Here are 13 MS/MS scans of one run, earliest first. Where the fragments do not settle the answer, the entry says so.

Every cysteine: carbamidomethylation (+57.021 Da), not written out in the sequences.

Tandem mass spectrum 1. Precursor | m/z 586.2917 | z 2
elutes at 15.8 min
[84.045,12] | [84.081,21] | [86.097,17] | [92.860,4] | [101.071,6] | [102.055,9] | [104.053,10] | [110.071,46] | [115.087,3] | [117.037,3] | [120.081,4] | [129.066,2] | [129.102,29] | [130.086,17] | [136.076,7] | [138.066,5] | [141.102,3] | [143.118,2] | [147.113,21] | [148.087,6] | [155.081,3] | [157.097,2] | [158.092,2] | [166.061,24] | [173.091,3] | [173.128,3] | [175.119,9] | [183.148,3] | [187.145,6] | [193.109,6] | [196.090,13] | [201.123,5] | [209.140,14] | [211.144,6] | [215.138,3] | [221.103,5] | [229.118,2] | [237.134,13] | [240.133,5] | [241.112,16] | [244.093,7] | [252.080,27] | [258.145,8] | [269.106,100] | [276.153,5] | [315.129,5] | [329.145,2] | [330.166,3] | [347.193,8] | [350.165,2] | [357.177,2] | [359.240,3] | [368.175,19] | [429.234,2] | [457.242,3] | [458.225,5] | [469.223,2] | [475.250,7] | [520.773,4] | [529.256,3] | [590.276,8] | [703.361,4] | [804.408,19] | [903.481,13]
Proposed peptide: none found

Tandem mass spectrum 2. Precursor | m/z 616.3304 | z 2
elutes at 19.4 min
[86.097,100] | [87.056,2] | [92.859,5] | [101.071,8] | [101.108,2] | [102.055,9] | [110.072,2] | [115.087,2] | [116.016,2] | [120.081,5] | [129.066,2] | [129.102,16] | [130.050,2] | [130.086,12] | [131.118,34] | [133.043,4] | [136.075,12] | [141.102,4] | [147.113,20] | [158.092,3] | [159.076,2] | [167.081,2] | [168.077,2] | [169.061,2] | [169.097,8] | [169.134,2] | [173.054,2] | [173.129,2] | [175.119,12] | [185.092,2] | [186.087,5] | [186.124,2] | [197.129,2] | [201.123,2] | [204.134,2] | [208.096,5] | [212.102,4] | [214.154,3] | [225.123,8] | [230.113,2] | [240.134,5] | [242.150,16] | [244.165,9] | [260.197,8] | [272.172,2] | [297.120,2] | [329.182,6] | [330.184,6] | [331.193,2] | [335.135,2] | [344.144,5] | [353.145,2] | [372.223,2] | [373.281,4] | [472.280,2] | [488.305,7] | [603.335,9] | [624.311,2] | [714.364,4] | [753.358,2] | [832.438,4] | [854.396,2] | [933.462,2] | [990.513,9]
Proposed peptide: LQGTTQN[+0.9840]DIIK
Confidence in the match: very high, 99%
Calculated mass: 1230.6456 Da
Error: +0.5 ppm
Explained intensity: 59%
Order not shown by the fragments: L1-Q2, G3-T4, T5-Q6
Ions assigned: 147.113: y(1), 260.197: y(2), 373.281: y(3), 488.305: y(4), 603.335: y(5), 832.438: y(7), 990.513: y(9), 242.150: b(2), 129.102: y(1)-H2O, 130.086: y(1)-NH3, 714.364: y(6)-NH3, 225.123: b(2)-NH3, 214.154: a(2), 158.092: internal-QG-CO, 159.076: internal-GT, 186.087: internal-QG, 212.102: internal-TQ-H2O, 230.113: internal-TQ, 344.144: internal-N[+0.9840]DI, 86.097: immonium L/I, 101.071: immonium Q, 101.108: immonium K

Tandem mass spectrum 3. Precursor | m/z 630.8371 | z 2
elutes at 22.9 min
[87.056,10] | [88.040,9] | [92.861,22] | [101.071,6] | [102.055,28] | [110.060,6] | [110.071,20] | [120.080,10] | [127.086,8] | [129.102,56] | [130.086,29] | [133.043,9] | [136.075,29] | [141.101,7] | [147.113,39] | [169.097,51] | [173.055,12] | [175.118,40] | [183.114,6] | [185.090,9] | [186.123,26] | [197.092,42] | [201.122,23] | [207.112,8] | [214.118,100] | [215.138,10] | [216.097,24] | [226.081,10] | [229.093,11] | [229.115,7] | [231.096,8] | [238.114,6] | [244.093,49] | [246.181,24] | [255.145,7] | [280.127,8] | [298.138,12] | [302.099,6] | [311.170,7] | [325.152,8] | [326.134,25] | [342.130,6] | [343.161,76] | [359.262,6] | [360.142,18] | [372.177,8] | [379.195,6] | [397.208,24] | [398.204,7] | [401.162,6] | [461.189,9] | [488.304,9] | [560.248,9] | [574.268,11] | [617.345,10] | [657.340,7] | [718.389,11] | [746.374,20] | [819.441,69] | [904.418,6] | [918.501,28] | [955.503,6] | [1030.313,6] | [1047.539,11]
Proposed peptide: none found

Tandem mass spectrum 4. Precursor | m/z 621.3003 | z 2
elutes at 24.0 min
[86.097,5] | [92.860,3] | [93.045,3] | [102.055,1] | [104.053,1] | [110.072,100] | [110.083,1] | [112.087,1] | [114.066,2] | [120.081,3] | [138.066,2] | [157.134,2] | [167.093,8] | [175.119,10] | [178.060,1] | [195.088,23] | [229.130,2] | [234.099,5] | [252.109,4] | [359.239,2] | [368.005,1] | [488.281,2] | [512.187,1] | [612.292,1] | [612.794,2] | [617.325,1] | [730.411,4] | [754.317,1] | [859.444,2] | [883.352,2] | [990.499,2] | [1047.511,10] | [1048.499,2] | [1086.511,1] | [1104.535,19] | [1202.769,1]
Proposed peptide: no reliable match

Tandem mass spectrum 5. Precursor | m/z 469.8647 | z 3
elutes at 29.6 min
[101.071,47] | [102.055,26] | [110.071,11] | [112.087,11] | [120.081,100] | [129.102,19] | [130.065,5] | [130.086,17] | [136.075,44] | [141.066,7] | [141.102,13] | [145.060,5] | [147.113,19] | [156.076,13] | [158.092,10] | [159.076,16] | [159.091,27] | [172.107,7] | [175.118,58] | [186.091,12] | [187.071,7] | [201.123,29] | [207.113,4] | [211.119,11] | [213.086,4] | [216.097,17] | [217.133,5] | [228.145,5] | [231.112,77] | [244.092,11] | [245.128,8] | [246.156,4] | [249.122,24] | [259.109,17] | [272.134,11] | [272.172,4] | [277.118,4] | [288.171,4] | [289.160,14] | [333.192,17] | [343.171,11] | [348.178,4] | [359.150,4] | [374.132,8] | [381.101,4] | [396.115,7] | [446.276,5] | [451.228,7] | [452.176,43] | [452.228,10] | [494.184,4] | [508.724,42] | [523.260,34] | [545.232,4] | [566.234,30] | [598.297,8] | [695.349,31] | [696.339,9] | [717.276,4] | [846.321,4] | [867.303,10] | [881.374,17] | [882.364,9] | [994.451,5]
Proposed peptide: EFDLGEGDAYNR + a sodium ion in place of a proton (+21.982 Da) (site open)
Confidence in the match: low, 45%
Also possible: EFDIGEGDAYNR with a sodium ion in place of a proton (+21.982 Da); the site is not settled - low, 45%
Ions assigned, taking the likeliest candidate: 175.118: y(1), 289.160: y(2), 452.228: y(3), 523.260: y(4), 359.150: y(6)(2+), 846.321: y(7), 452.176: y(8)(2+), 508.724: y(9)(2+), 566.234: y(10)(2+), 277.118: b(2), 158.092: y(1)-NH3, 272.134: y(2)-NH3, 259.109: b(2)-H2O, 374.132: b(3)-H2O, 867.303: b(8)-H2O, 102.055: a(1), 249.122: a(2), 159.076: internal-GE-CO, 187.071: internal-GE, 244.092: internal-GEG, 381.101: internal-GEGD[+21.9819], 112.087: immonium R-NH3, 120.081: immonium F, 136.075: immonium Y

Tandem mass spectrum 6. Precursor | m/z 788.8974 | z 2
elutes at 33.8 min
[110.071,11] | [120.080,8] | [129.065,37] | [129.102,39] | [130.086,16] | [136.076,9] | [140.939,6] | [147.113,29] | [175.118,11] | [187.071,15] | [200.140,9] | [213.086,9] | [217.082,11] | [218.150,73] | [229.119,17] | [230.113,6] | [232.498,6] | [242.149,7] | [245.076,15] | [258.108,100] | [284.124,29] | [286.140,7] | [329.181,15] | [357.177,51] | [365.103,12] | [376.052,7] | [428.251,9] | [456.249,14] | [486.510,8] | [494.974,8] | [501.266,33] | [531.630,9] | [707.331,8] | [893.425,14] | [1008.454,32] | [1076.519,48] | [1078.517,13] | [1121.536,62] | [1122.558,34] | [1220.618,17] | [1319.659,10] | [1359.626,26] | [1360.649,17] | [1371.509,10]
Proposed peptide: AGEVVIDAAIDAPDAK with a sodium ion in place of a proton (+21.982 Da); the site is not settled
Confidence in the match: high, 90%
Source protein: Copper chaperone PCu(A)C (LMG27198_18910, A0A9W6GU33)
Ions assigned: 147.113: y(1), 218.150: y(2), 501.266: y(5), 893.425: y(9), 1008.454: y(10), 1121.536: y(11), 1220.618: y(12), 1319.659: y(13), 129.065: b(2), 258.108: b(3), 357.177: b(4), 456.249: b(5), 1076.519: b(11), 1359.626: b(14), 129.102: y(1)-H2O, 130.086: y(1)-NH3, 200.140: y(2)-H2O, 230.113: a(3), 329.181: a(4), 428.251: a(5), 187.071: internal-GE, 213.086: internal-PD, 229.119: internal-EV, 284.124: internal-APD, 286.140: internal-GEV

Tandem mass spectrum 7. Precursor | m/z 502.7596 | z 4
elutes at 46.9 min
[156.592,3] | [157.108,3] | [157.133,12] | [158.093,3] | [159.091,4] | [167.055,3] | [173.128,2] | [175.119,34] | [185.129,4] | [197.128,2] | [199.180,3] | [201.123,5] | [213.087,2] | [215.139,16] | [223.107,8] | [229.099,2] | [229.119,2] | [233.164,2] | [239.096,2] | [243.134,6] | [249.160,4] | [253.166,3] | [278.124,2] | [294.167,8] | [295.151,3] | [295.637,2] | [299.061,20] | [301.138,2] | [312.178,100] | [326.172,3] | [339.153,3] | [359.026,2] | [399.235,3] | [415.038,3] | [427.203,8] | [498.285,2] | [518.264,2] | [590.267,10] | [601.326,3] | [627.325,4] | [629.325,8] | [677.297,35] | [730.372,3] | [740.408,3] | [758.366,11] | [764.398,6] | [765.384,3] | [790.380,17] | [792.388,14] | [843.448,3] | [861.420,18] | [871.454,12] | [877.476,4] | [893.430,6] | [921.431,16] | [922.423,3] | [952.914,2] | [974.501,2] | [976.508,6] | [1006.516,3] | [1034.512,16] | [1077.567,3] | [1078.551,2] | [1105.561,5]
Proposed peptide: VE[+14.0157]IRPMMYLALSYDHR
Confidence in the match: moderate, 75%
Also possible: VEIR[+14.0157]PMMYLALSYDHR - very low, 10%
Source protein: Dihydrolipoyllysine-residue succinyltransferase component of 2-oxoglutarate dehydrogenase complex (sucB, A0A9W6GQY9)
Ions assigned, taking the likeliest candidate: 175.119: y(1), 312.178: y(2), 156.592: y(2)(2+), 427.203: y(3), 590.267: y(4), 295.637: y(4)(2+), 677.297: y(5), 339.153: y(5)(2+), 790.380: y(6), 861.420: y(7), 974.501: y(8), 243.134: b(2), 740.408: b(6), 871.454: b(7), 1034.512: b(8), 157.108: y(1)-H2O, 158.093: y(1)-NH3, 294.167: y(2)-H2O, 295.151: y(2)-NH3, 215.139: a(2), 1006.516: a(8), 157.133: internal-LA-CO, 173.128: internal-LS-CO, 185.129: internal-LA, 201.123: internal-LS, 229.099: internal-PM, 498.285: internal-IRPM

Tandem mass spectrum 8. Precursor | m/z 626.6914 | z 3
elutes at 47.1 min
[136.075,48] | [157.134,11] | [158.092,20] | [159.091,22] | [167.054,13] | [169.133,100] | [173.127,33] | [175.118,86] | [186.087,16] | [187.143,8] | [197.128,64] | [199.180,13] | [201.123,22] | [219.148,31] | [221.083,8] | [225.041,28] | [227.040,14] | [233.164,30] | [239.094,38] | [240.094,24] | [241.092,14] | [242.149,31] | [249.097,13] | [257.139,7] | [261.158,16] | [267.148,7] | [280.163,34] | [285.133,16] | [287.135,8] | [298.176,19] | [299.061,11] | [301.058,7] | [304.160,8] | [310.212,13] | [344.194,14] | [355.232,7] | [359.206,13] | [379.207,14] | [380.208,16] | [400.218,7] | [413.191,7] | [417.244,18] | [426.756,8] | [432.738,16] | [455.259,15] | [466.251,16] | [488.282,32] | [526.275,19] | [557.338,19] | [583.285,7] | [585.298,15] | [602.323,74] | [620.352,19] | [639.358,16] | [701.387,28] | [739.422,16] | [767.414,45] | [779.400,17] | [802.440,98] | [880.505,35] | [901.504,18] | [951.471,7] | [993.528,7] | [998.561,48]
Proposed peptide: unknown

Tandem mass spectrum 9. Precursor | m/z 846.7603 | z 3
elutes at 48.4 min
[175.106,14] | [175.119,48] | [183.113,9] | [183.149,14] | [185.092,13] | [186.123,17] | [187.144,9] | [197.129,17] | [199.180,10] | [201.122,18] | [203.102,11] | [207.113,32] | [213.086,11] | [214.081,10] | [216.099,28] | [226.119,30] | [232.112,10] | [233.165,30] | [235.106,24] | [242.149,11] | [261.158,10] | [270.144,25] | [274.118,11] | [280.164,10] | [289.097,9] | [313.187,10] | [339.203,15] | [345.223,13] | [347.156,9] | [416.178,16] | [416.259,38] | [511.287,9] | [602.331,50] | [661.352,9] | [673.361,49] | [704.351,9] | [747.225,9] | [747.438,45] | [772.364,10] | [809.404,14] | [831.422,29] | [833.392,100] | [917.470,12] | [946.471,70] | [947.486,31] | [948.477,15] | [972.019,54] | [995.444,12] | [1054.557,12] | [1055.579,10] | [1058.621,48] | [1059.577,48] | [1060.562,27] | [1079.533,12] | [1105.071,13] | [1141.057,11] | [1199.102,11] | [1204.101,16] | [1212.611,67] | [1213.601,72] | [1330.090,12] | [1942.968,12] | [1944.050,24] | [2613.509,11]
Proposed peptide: VSTLCVGQAASM[+15.9949]GSLLLCAGEAGLR selected as M+1
Confidence in the match: high, 90%
Calculated mass: 2536.2448 Da
Explained intensity: 31%
Source protein: ATP-dependent Clp protease proteolytic subunit (clpP, A0A9W6GSI5)
Order not shown by the fragments: V1-L15, G20-E21, G23-L24
Ions assigned: 175.119: y(1), 345.223: y(3), 416.259: y(4), 602.331: y(6), 673.361: y(7), 833.392: y(8), 946.471: y(9), 1059.577: y(10), 270.144: b(3)-H2O, 242.149: internal-AGL, 289.097: internal-CAG

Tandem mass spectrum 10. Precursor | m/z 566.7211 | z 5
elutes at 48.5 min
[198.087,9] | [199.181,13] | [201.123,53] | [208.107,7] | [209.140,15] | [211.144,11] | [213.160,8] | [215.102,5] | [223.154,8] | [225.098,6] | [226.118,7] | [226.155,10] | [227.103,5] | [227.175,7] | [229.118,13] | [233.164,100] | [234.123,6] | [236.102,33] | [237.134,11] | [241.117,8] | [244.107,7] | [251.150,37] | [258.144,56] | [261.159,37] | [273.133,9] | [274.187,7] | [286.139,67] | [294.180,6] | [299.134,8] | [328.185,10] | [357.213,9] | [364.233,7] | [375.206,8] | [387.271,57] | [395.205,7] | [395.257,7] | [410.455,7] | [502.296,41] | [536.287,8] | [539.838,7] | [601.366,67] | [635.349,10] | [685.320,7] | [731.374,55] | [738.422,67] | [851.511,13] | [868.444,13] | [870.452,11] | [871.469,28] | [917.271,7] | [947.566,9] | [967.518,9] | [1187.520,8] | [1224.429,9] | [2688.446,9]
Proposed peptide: RFQLADHVVVTGASLVN[+0.9840]GLLHVDLVR
Confidence in the match: high, 85%
Calculated mass: 2828.5661 Da
Error: +1.1 ppm
Explained intensity: 47%
Order not shown by the fragments: R1-D6, V9-L19, V25-R26
Ions assigned: 274.187: y(2), 387.271: y(3), 502.296: y(4), 601.366: y(5), 738.422: y(6), 851.511: y(7), 731.374: b(6), 868.444: b(7), 967.518: b(8), 947.566: y(8)-NH3, 208.107: b(3)-NH3(2+), 258.144: internal-VTG, 286.139: internal-N[+0.9840]GL, 328.185: internal-LVN[+0.9840], 357.213: internal-VVTG, 364.233: internal-LLH

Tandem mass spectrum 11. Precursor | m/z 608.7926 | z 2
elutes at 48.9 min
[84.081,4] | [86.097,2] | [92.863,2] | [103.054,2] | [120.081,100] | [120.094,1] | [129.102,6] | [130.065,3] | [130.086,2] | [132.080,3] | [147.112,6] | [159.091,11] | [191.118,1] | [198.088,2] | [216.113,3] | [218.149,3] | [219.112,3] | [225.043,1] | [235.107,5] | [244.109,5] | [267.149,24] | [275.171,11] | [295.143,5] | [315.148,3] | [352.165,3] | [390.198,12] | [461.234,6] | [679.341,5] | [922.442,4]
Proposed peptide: FFGWAFAN[+0.9840]GAK
Confidence in the match: very high, 99%
Calculated mass: 1215.5713 Da
Error: -0.5 ppm
Explained intensity: 89%
Source protein: Phosphate-binding protein PstS (pstS_1, A0A9W6LQJ7)
Order not shown by the fragments: A5-F6
Ions assigned: 147.112: y(1), 218.149: y(2), 275.171: y(3), 390.198: y(4), 461.234: y(5), 679.341: y(7), 922.442: y(9), 295.143: b(2), 352.165: b(3), 129.102: y(1)-H2O, 130.086: y(1)-NH3, 267.149: a(2), 191.118: internal-AF-CO, 216.113: internal-GW-CO, 219.112: internal-AF, 244.109: internal-GW, 84.081: immonium K-NH3, 120.081: immonium F, 159.091: immonium W

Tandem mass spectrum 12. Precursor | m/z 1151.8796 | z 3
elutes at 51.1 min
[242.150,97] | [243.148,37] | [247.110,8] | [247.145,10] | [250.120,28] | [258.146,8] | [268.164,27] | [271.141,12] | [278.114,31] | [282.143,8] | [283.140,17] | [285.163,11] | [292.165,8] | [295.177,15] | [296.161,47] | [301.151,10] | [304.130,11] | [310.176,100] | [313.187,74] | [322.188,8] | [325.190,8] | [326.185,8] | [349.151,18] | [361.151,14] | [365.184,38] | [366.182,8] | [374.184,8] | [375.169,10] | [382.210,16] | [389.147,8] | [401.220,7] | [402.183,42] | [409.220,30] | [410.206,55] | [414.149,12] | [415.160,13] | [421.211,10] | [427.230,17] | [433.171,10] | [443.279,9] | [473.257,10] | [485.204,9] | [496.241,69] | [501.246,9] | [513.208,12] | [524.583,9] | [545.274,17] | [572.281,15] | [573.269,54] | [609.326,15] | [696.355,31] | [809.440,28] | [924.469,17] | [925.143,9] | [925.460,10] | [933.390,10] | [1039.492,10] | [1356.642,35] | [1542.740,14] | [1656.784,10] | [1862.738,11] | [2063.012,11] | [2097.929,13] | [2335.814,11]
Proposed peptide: unidentified

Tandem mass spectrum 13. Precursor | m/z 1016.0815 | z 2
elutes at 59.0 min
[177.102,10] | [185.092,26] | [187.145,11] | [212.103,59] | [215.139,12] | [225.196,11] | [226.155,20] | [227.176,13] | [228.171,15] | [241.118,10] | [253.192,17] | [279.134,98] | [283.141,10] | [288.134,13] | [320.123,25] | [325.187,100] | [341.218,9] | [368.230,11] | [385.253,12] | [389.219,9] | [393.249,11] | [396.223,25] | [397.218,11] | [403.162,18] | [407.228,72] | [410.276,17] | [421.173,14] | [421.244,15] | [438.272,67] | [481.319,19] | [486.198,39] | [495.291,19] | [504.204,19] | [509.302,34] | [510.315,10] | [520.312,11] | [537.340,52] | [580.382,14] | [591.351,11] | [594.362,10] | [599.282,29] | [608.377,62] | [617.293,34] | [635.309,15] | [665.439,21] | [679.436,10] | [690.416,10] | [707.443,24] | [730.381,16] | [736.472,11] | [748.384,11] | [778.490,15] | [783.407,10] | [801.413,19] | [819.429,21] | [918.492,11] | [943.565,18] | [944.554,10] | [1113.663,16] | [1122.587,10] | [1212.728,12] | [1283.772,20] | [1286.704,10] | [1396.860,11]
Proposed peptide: DGFTTLLAVVAPNLLVKPY
Confidence in the match: very high, 98%
Calculated mass: 2030.1452 Da
Error: +1.6 ppm
Explained intensity: 54%
Source protein: 5,6,7,8-tetrahydromethanopterin hydro-lyase (fae, A0A3G8M758)
Order not shown by the fragments: D1-F3, T5-L6, V10-A11, P12-V16, P18-Y19
Ions assigned: 279.134: y(2), 407.228: y(3), 943.565: y(8), 1113.663: y(10), 1212.728: y(11), 1283.772: y(12), 1396.860: y(13), 320.123: b(3), 421.173: b(4), 635.309: b(6), 748.384: b(7), 819.429: b(8), 918.492: b(9), 389.219: y(3)-H2O, 690.416: y(13)-NH3(2+), 403.162: b(4)-H2O, 504.204: b(5)-H2O, 617.293: b(6)-H2O, 730.381: b(7)-H2O, 801.413: b(8)-H2O, 283.141: internal-APN, 325.187: internal-PNL, 341.218: internal-NLL, 396.223: internal-APNL, 438.272: internal-PNLL, 537.340: internal-PNLLV, 665.439: internal-PNLLVK

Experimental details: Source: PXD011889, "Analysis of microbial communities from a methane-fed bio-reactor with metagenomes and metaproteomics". Microbial communities from a methane-fed bioreactor using selenate as the electron acceptor were studied to link community members to methane oxidation and selenate reduction. Metagenomes from biological replicates served as the protein database for metaproteomic detection of expressed proteins. Conditions of this sample: organism: bioreactor microbial community (Methylocystis, Pseudoxanthomonas, Meiothermus); treatment: methane with selenate as electron acceptor. Digest: trypsin. The spectra come from Q Exactive Plus, and fragmentation was by HCD.